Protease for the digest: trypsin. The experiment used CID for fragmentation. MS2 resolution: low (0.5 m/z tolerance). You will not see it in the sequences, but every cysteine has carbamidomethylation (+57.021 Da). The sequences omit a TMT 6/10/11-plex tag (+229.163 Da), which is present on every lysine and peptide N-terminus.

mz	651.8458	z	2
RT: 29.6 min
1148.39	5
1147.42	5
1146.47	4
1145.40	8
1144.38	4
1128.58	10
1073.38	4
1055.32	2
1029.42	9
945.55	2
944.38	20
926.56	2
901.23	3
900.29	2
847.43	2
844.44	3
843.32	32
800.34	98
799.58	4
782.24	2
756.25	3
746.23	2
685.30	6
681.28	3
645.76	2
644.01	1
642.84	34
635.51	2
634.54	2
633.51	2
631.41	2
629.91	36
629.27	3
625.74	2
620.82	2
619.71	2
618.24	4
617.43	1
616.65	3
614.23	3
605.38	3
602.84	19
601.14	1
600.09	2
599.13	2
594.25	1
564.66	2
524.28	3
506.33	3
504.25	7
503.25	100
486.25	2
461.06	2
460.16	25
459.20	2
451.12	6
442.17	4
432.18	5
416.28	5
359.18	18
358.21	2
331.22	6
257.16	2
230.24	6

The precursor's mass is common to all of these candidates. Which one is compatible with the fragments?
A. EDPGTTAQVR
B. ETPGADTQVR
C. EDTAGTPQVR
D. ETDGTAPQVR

The answer is B. Matched b and y ions: 5 for A, 13 for B, 6 for C and 7 for D.

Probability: 0.99
Fragment matches: 257.16 = y(2)-17, 331.22 = a(1), 359.18 = b(1), 432.18 = a(2), 442.17 = b(2)-18, 460.16 = b(2), 461.06 = b(2) isotope, 503.25 = y(4), 504.25 = y(4) isotope, 614.23 = b(4), 618.24 = y(5), 642.84 = p-18(2+), 685.30 = b(5), 746.23 = y(7), 800.34 = b(6), 843.32 = y(8), 844.44 = y(8) isotope, 901.23 = b(7), 944.38 = y(9), 945.55 = y(9) isotope, 1029.42 = b(8), 1128.58 = b(9)